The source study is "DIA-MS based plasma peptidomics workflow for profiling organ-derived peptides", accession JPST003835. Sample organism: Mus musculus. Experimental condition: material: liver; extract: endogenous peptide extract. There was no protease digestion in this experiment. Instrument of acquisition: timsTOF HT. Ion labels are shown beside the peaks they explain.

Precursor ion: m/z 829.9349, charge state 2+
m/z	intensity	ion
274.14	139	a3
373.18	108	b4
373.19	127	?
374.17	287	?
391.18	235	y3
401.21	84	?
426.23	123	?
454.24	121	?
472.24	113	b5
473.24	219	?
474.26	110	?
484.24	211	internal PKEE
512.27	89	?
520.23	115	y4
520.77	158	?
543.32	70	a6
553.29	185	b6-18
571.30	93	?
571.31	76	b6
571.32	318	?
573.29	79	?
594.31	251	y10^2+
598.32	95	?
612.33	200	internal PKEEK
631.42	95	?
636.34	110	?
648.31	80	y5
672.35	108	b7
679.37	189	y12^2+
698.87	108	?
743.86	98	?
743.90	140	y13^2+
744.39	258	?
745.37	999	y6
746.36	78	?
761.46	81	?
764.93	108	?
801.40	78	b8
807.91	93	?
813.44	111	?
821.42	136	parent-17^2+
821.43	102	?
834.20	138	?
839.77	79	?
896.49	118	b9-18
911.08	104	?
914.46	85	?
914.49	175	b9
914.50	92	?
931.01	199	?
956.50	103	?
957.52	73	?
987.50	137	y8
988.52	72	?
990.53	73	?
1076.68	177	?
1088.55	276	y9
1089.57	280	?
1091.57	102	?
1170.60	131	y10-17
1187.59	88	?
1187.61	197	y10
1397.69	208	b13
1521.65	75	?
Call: TAEAVVTEIPKEEKD (99%)
PTMs: none; Precursor error: +8.6 ppm; Share of listed intensity explained: 49%; From protein: 60 kDa heat shock protein, mitochondrial (Hspd1, P63038); Taxon: Mus musculus